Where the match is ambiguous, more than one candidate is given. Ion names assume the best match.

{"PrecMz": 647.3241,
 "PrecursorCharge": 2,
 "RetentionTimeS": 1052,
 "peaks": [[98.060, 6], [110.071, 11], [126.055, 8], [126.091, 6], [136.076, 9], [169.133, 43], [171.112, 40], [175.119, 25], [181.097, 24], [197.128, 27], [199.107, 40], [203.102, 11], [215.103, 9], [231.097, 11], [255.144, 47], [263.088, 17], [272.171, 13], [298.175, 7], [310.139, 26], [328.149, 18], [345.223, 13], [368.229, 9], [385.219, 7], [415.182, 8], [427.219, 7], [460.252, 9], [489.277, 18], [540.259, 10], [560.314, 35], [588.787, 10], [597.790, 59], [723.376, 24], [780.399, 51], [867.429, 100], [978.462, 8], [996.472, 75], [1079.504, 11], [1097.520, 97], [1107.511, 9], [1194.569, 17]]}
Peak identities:
175.119	y1 +R
489.277	y4 +SNL
560.314	y5 +A
723.376	y6 +Y
780.399	y7 +G
867.429	y8 +S
996.472	y9 +E
1097.520	y10 +T
1194.569	y11 +P
597.790	y11(2+)
197.128	b2 +VP
298.175	b3 +T
427.219	b4 +E
385.219	y3-NH3
978.462	y9-H2O
1079.504	y10-H2O
540.259	y10-H2O(2+)
588.787	y11-H2O(2+)
169.133	a2
171.112	int PT-CO
181.097	int PT-H2O
199.107	int PT
203.102	int TE-CO
231.097	int TE
310.139	int PTE-H2O
328.149	int PTE
415.182	int PTES
136.076	imm(Y)
Leading candidate: VPTESGYASNLR (0.99)
Mods: none | Formula: C55H88N16O20 | Bonds covered: 9 of 11 | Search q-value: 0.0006 | Measured neutral mass: 1292.634 Da

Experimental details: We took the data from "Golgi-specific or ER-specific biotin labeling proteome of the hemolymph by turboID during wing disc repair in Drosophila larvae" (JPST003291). The sample analysed here came from Drosophila melanogaster. Conditions of this sample: material: larval hemolymph; genotype: fat body Mgat2-V5-TurboID (Golgi-targeted); treatment: wing disc ablation. Peptides were produced with trypsin as the protease. Spectra were acquired by HCD fragmentation; the instrument was Q Exactive.